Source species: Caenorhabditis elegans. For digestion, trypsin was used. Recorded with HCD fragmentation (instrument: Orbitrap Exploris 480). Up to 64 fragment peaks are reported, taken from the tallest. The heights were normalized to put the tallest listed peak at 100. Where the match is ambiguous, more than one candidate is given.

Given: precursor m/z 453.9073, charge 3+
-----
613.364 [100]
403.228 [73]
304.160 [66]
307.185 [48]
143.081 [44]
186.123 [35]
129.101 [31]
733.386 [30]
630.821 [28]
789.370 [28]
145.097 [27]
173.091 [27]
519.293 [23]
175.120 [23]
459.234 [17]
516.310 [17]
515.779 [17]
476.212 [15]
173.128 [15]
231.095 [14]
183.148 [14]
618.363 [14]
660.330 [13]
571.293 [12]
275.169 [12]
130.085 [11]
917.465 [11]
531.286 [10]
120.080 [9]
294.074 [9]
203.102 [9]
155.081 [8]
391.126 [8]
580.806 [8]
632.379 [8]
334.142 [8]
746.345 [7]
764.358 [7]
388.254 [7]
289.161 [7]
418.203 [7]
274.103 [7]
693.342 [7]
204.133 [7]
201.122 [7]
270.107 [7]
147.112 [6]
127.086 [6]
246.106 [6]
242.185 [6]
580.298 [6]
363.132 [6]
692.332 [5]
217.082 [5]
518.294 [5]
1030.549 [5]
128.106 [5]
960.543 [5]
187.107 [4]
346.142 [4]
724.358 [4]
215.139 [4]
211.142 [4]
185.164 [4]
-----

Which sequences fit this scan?
VTELKEELENR
Confidence in the match: firm

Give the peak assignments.
175.120 [y1], 289.161 [y2], 418.203 [y3], 531.286 [y4], 660.330 [y5], 789.370 [y6], 917.465 [y7], 459.234 [y7²⁺], 1030.549 [y8], 515.779 [y8²⁺], 580.298 [y9²⁺], 630.821 [y10²⁺], 201.122 [b2], 571.293 [y9-H2O²⁺], 173.128 [a2], 580.806 [y9²⁺ 13C]

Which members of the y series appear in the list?
y1, y2, y3, y4, y5, y6, y7, y8, y9 and y10.

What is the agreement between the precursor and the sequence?
Expected m/z 453.9087; deviation -3.0 ppm.

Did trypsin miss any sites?
Yes: after K5 (1 in all).